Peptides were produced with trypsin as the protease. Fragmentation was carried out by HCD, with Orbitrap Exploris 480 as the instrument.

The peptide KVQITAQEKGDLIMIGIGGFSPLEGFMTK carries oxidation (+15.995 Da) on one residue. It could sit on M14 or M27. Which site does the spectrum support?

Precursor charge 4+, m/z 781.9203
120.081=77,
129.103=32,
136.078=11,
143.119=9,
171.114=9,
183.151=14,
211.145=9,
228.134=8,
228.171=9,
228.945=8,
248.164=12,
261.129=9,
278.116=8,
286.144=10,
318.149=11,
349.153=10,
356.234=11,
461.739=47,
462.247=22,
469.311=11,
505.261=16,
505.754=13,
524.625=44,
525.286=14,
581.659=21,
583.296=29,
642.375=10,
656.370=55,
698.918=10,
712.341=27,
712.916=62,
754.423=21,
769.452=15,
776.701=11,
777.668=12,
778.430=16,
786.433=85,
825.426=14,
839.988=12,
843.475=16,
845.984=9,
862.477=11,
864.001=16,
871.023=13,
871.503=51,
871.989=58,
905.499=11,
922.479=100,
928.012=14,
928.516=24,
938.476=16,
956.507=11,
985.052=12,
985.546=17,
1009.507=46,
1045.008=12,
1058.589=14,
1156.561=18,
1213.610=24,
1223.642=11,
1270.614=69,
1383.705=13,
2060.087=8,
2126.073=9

M14 carries the modification: KVQITAQEKGDLIM[Oxidation]IGIGGFSPLEGFMTK. Supporting ion data: b14++ at 786.433, y8+ at 922.479 and y12+ at 1270.614. Fit: M14, not M27.

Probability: 99%
Assigned peaks:
| m/z | ion |
|---|---|
| 248.16 | y2+ +TK |
| 583.30 | y5+ +GFM |
| 712.34 | y6+ +E |
| 825.43 | y7+ +L |
| 922.48 | y8+ +P |
| 461.74 | y8++ |
| 1009.51 | y9+ +S |
| 505.26 | y9++ |
| 1156.56 | y10+ +F |
| 1213.61 | y11+ +G |
| 1270.61 | y12+ +G |
| 1383.71 | y13+ +I |
| 228.17 | b2+ +KV |
| 356.23 | b3+ +Q |
| 469.31 | b4+ +I |
| 769.45 | b7+ +TAQ |
| 656.37 | b12++ |
| 712.92 | b13++ +I |
| 786.43 | b14++ +M[Oxidation] |
| 524.63 | b14+++ |
| 871.50 | b16++ +IG |
| 928.01 | b17++ +I |
| 985.05 | b19++ +GG |
| 1058.59 | b20++ +F |
| 129.10 | y1-H2O+ |
| 211.15 | b2-NH3+ |
| 862.48 | b16-H2O++ |
| 777.67 | prec-NH3++++ |
| 143.12 | IG-CO internal |
| 171.11 | IG internal |
| 261.13 | IM[Oxidation] internal |
| 286.14 | GDL internal |
| 318.15 | M[Oxidation]IG internal |
| 349.15 | GGFS internal |
| 120.08 | immonium F |
| 928.52 | b17++ isotope |
| 985.55 | b19++ isotope |